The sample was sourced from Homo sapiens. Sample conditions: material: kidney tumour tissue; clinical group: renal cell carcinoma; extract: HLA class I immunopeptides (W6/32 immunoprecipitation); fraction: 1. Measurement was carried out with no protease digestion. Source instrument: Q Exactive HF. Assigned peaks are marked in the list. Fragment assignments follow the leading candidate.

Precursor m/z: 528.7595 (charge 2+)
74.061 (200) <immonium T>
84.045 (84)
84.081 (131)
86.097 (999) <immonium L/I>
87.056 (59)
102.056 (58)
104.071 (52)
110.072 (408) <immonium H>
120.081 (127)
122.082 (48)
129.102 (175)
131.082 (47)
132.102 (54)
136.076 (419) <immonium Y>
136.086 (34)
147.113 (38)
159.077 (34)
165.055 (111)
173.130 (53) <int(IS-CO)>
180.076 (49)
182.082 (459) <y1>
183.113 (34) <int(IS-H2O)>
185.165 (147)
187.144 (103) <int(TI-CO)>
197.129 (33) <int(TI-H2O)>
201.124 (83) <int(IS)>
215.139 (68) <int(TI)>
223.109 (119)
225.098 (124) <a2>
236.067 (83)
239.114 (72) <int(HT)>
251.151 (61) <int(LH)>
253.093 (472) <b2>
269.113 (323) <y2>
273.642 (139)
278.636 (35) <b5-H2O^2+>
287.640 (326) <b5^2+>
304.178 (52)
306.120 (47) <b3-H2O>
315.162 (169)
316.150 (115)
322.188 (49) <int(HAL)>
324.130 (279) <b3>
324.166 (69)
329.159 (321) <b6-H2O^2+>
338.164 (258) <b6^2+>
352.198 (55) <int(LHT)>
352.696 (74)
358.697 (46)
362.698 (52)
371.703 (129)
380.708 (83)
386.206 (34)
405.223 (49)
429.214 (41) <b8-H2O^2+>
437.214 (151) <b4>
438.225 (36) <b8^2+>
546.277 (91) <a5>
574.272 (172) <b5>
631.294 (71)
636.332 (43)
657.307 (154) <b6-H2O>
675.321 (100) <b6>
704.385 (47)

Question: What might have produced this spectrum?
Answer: DHALHTISY, 0.99

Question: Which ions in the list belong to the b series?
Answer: b2, b3, b4, b5, b6 and b8.